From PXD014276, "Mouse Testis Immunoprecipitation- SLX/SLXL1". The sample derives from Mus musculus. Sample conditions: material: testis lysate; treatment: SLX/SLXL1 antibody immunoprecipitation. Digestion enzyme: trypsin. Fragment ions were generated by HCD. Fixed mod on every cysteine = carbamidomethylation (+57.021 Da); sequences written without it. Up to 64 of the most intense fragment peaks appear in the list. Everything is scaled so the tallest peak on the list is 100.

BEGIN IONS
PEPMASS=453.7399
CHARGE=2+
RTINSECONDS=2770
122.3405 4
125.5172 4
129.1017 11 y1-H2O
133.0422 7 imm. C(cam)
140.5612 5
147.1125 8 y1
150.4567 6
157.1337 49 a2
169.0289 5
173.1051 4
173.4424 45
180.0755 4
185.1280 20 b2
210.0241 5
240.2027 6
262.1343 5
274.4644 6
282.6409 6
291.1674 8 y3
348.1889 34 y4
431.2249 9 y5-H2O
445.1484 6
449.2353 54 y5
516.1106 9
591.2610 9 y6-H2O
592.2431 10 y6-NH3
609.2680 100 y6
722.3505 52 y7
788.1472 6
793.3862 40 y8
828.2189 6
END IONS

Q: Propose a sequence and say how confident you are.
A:
- LAICTGGSK - confident, 99%

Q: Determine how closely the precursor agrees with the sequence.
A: Error +1.3 ppm vs. calculated m/z 453.7393.

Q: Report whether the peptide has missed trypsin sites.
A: No, none.